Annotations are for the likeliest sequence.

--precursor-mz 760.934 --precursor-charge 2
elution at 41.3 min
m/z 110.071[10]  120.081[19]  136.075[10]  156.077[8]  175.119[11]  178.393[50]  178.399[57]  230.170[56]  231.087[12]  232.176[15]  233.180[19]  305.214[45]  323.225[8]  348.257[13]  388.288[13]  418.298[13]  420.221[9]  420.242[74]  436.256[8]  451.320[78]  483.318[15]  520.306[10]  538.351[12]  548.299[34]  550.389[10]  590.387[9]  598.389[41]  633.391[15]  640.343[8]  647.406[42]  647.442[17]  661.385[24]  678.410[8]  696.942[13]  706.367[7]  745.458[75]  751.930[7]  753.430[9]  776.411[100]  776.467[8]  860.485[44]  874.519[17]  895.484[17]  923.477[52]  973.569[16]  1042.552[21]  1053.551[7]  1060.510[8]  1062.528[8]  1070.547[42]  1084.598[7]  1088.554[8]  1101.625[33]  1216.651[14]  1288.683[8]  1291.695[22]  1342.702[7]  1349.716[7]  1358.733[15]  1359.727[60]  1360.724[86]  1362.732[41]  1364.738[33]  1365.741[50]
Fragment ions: 776.41 (b4) | 451.32 (y1) | 745.46 (y3) | 420.24 (b1) | 923.48 (b5) | 305.21 (tag ion) | 860.49 (y4) | 1070.55 (b6) | 598.39 (y2) | 548.30 (b2) | 1101.63 (y6) | 661.39 (b3) | 1042.55 (a6) | 120.08 (Imm-F) | 895.48 (a5) | 973.57 (y5) | 633.39 (a3) | 520.31 (a2) | 751.93 (parent-18^2+) | 1084.60 (y6-17)
Candidate peptides:
#1 (tmtpro)-DQIDFFK(tmtpro) [99%]
Modified residues: a TMTpro tag on the N-terminus and a TMTpro tag on K7 | Matched intensity: 47% | From protein: Homocitrate dehydratase, mitochondrial (ACO2, P39533) | Location: 768-774 | Taxon: Saccharomyces cerevisiae

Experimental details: The biological material was derived from Saccharomyces cerevisiae. Sample conditions: strain: W303; material: cells; genotype: wild type; medium: YEPD (yeast extract, peptone, glucose); method: TMT isobaric labelling. The digest was prepared with trypsin. Acquired with HCD fragmentation.